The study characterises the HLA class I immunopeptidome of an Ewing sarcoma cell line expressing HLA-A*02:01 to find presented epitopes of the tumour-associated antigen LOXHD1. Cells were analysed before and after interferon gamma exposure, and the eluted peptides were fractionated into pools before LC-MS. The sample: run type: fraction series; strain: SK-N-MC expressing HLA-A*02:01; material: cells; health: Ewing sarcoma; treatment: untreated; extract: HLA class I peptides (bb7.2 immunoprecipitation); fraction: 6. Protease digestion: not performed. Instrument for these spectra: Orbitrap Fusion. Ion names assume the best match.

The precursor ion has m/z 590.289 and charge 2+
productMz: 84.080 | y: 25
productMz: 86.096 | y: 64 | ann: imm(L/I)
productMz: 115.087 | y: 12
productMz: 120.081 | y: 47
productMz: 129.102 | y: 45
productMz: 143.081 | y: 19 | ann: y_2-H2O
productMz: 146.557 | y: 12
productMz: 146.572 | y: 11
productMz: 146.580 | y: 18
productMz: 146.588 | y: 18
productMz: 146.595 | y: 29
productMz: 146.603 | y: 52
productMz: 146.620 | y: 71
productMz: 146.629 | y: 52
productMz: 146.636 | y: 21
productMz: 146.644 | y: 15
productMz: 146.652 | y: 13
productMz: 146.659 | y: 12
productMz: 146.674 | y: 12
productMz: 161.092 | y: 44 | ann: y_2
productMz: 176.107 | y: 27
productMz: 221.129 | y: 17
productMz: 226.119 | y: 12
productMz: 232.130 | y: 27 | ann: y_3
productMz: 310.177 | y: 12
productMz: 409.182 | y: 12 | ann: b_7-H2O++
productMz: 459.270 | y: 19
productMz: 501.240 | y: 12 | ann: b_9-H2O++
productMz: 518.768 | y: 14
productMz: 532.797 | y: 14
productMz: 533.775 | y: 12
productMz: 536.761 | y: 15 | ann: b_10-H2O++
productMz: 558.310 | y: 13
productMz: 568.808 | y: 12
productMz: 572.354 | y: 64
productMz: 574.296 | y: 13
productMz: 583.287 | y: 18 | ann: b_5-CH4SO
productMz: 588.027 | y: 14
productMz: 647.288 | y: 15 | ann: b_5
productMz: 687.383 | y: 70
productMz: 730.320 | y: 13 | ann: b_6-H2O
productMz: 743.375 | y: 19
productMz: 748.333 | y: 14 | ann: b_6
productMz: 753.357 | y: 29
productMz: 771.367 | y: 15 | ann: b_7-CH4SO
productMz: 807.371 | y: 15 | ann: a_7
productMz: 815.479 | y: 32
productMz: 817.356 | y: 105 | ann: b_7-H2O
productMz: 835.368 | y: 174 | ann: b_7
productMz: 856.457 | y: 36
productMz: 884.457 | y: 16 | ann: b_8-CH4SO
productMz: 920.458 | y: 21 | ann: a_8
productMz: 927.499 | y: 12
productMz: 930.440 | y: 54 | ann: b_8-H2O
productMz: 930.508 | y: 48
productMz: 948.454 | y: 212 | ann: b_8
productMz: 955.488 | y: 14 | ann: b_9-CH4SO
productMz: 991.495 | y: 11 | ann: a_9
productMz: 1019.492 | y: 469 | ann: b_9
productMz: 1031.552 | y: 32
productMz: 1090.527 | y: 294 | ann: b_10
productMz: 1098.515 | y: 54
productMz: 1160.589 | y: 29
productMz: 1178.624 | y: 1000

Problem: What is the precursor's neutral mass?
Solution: Subtract 1.00728 from the m/z and multiply the result by 2: 1178.563 Da.

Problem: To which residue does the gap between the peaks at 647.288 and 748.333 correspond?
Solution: The difference is 101.045, which corresponds to threonine (T), residue mass 101.048.

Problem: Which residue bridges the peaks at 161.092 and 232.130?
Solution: They sit 71.038 apart, and that matches alanine (A) (residue mass 71.037).

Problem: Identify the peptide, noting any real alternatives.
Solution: RLM(+15.99)DDTSIAAA
Match confidence: confident, 99%
Apparently also in the isolation window: FTDKDANVRL (2+, m/z 589.81): y_5 572.354, y_6 687.383, y_7 815.479, y_8 930.508, y_9 1031.552